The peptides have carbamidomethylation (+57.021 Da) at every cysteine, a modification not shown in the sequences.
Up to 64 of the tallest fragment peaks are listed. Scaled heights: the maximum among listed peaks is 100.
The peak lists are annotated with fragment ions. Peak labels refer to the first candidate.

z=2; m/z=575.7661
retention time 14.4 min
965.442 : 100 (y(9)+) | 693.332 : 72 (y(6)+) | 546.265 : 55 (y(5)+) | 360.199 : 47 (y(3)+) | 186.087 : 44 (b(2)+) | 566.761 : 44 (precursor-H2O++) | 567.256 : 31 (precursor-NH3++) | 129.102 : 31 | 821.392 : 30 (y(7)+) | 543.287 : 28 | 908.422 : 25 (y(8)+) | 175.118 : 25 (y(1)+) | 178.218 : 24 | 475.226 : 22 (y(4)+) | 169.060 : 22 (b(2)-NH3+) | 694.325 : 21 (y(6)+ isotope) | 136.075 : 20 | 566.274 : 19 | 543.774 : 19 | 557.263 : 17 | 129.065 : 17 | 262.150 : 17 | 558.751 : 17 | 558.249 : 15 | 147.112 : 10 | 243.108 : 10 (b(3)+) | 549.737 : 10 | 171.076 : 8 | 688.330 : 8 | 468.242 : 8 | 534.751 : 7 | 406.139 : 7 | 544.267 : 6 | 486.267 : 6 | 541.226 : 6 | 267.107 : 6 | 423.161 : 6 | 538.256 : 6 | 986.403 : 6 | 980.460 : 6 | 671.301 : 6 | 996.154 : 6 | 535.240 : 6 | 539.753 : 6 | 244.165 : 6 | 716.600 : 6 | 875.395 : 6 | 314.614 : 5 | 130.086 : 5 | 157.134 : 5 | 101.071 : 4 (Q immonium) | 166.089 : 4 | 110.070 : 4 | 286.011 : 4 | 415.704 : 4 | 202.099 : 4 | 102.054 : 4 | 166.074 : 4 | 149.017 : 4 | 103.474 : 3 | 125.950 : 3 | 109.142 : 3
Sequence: GQGSQFADGQR
Estimated confidence: firm
Also possible: n/a
PTMs: none
Formula: C46H71N17O18
Error: +1.2 ppm
Explained intensity: 56%
Residues whose order the peaks leave open: G1-Q2, G9-Q10

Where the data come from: Peptides were fragmented with HCD and the spectra were recorded on Orbitrap Fusion ETD. Material: synthetic peptides.